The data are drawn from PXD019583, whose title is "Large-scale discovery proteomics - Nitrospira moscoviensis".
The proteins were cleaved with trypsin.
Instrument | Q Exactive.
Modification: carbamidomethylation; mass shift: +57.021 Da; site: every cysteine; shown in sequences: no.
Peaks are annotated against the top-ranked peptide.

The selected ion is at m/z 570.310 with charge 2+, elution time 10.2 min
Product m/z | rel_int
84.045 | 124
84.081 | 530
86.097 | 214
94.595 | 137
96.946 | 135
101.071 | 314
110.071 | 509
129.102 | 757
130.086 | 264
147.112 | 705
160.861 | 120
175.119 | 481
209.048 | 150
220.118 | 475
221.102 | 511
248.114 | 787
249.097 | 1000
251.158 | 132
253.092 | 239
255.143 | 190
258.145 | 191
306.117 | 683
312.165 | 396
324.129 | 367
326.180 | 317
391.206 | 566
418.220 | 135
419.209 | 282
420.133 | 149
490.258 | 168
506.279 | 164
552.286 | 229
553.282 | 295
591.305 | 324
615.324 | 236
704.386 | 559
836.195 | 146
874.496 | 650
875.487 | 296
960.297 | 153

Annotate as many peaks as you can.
{"147.112": "y_1 +K", "490.258": "y_5", "591.305": "y_6 +T", "704.386": "y_7 +L", "874.496": "y_9 +GI", "506.279": "y_10²⁺ +H", "129.102": "y_1-H2O", "130.086": "y_1-NH3", "258.145": "y_2-NH3", "248.114": "b_2-H2O", "249.097": "b_2-NH3", "306.117": "b_3-NH3", "418.220": "b_4-H2O", "101.071": "a_1", "84.045": "Imm-Q-NH3", "84.081": "Imm-K-NH3", "86.097": "Imm-L/I", "110.071": "Imm-H"}

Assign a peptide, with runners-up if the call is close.
QHGILTAGSQK
Certainty: 99%

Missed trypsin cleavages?
Zero missed sites.

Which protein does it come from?
DNA-3-methyladenine glycosylase I (NITMOv2_4110, A0A0K2GIQ7), residues 203 to 213.

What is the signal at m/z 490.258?
The ion at m/z 490.258 is y_5, corresponding to the last 5 residues (AGSQK), charge 1+.